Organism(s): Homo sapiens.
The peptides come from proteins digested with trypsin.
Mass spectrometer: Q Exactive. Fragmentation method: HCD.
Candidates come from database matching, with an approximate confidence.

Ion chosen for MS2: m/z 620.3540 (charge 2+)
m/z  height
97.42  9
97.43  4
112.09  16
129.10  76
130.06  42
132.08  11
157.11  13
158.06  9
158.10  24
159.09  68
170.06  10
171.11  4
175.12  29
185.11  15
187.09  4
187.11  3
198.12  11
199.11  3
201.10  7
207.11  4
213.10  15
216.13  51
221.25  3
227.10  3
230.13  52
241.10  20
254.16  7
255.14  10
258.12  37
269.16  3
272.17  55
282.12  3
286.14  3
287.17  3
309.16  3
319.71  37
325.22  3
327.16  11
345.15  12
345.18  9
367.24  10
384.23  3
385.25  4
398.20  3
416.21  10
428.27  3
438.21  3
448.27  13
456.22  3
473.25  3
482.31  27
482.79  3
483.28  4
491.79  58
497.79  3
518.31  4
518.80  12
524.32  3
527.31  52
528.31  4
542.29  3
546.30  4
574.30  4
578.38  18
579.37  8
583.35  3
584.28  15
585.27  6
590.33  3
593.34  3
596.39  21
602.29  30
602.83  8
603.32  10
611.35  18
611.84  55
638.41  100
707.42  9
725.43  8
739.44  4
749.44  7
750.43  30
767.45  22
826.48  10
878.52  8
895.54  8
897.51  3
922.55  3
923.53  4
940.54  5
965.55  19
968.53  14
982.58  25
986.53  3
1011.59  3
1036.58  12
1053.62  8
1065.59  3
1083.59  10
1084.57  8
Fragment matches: y5 (638.41); imm(W) (159.09); y8++ (491.79); y2 (272.17); precursor-NH3++ (611.84); a2 (230.13); y9++ (527.31); internal SK (216.13); b2 (258.12); y5++ (319.71); b5 (602.29); y6-NH3 (750.43); y1 (175.12); y8 (982.58); y6 (767.45); y8-NH3 (965.55); precursor-H2O++ (611.35); imm(R-NH3) (112.09); b5-H2O (584.28); b8 (968.53); y7++ (448.27); y1-H2O (157.11); y9-NH3 (1036.58); b3 (345.15); y9-NH3++ (518.80); internal SK-H2O (198.12); internal ASKE (416.21); internal PLR (367.24); y2-NH3 (255.14); y7 (895.54); y9 (1053.62); y7-NH3 (878.52); y6-H2O (749.44); y2-H2O (254.16); b5-NH3 (585.27); a5 (574.30); y8-NH3++ (483.28); y9-H2O++ (518.31); b4 (473.25); y3 (428.27); internal EP-CO (199.11); internal ASK (287.17); y6++ (384.23); b7-NH3++ (398.20); y8-H2O++ (482.79); b9 (1065.59); internal ASK-H2O (269.16); internal EP (227.10)
Sequences that fit:
- WASKEPLRPR (confidence 0.99)
Mods: none
Molecular formula: C56H90N18O14
Monoisotopic mass: 1238.6884 Da
Precursor error: +4.1 ppm
Share of listed intensity explained: 66%
Observed mass: 1238.693 Da
Cleavage: one end was not made by the enzyme
Order not fixed by the main ion series: P6-L7